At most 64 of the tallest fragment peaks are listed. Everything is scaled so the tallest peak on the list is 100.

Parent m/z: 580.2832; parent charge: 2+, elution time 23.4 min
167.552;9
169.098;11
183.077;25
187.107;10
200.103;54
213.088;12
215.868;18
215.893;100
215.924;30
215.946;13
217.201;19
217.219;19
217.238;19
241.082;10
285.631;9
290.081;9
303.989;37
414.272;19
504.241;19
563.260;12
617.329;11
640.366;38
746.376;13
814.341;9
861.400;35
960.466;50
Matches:
* AQVDELNNEK, confident
Modifications: none
Chemical formula: C47H78N14O20
Monoisotopic mass: 1158.5517 Da
Error: +0.1 ppm
Matched intensity: 34%
From protein: Internexin neuronal intermediate filament protein, alpha a (inaa, A2ATX5)
Protein positions: 152-161
Protein's organism: Danio rerio
Neutral mass: 1158.552 Da
Ions assigned: 183.077 = b2-NH3+ | 200.103 = b2+ | 504.241 = y4+ | 617.329 = y5+ | 746.376 = y6+ | 861.400 = y7+ | 960.466 = y8+

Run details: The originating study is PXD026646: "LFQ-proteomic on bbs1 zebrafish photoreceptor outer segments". The sample analysed here came from Danio rerio. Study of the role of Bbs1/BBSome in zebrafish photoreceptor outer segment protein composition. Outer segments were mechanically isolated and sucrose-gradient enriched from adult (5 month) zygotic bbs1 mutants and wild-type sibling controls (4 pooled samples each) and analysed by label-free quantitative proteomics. The sample: material: photoreceptor outer segments (retina); genotype: bbs1 knockout; time: adult, 5 months; extract: sucrose gradient enriched outer segments. Protease for the digest: trypsin. Measured on Q Exactive HF (HCD).